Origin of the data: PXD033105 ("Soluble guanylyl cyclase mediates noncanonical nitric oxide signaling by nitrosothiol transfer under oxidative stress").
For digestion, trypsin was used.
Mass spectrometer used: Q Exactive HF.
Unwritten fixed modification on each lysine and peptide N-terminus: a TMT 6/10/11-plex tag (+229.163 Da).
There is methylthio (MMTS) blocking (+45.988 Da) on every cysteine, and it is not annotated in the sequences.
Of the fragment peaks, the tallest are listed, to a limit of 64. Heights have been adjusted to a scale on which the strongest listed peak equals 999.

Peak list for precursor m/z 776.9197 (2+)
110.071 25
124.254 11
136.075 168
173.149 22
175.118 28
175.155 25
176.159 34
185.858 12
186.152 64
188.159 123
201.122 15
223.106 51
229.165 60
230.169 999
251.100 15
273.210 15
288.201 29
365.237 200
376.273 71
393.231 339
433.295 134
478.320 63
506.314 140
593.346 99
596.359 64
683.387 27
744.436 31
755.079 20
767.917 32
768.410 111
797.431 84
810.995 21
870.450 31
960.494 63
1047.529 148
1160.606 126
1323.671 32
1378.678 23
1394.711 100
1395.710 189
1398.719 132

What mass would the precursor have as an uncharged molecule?
A neutral mass of 1551.825 Da follows from (m/z − 1.00728) × 2.

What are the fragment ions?
y1 +K 376.273; y2 +G 433.295; y3 +Y 596.359; y4 +S 683.387; y5 +N 797.431; y6 +Y 960.494; y7 +S 1047.529; y8 +I 1160.606; b1 +Y 393.231; b2 +I 506.314; b3 +S 593.346; b5 +YN 870.450; a1 365.237; a2 478.320; prec-H2O 2+ 767.917; prec-NH3 2+ 768.410; IS internal 201.122; SY-CO internal 223.106; SY internal 251.100; imm. Y 136.075; intact tag 230.169

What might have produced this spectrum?
YISYNSYGK
Conf.: very strong, 99%

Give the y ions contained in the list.
y1, y2, y3, y4, y5, y6, y7 and y8.

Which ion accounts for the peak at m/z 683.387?
Ion y4 is the peak at m/z 683.387: the last 4 residues (SYGK), charge 1+.

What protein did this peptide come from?
Glutamyl aminopeptidase (Enpep, P16406, Mus musculus), residues 847 to 855; the same sequence is also encoded elsewhere (other genes: 1).